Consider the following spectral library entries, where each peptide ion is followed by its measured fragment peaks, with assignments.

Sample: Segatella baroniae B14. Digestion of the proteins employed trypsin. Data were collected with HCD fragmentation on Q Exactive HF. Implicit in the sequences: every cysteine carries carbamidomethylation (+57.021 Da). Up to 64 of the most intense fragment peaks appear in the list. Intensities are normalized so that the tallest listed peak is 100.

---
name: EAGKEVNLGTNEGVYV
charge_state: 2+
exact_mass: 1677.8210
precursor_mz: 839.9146
mz: [119.049, 129.102, 136.076, 173.092, 186.124, 187.071, 216.098, 235.144, 244.092, 263.139, 264.122, 281.149, 301.114, 386.205, 400.180, 402.162, 497.236, 515.247, 540.243, 558.250, 596.305, 604.290, 612.797, 613.290, 614.314, 621.803, 632.795, 641.314, 641.805, 650.310, 677.342, 686.312, 693.323, 710.344, 711.332, 718.414, 728.356, 806.402, 808.413, 812.445, 822.420, 823.432, 831.416, 881.464, 898.465, 968.500, 981.502, 999.507, 1022.472, 1083.545, 1086.470, 1135.507, 1141.586, 1170.562, 1198.599, 1205.603, 1242.608, 1281.593, 1282.601, 1299.618, 1364.649, 1380.671, 1381.666, 1398.682]
height: [4, 12, 100, 4, 7, 5, 5, 10, 10, 5, 6, 68, 13, 5, 4, 6, 9, 8, 4, 5, 13, 4, 6, 5, 13, 4, 6, 4, 6, 6, 5, 4, 5, 6, 4, 4, 7, 5, 5, 10, 6, 10, 4, 4, 4, 4, 5, 7, 4, 4, 8, 6, 5, 11, 5, 4, 4, 5, 7, 14, 4, 5, 7, 11]
assignment: [null, null, "imm(Y)", "a2", "int. GK", "int. EG", "int. TN", null, "int. NE", "y2-H2O", null, "y2", "int. NEG", "b4", "int. NEGV", "int. GTNE", "b5-H2O", "b5", null, null, "b6-H2O", null, "b12-H2O++", "b12-NH3++", "b6", "b12++", null, "b13-H2O++", "b13-NH3++", "b13++", null, null, null, "b7-H2O", "b7-NH3", null, "b7", null, null, null, null, "b8-H2O", "precursor-NH3++", null, "b9", null, "b10-H2O", "b10", null, null, null, null, null, null, null, null, "b12", "b13-H2O", "b13-NH3", "b13", null, "b14-H2O", "b14-NH3", "b14"]
Posterior probability: 0.99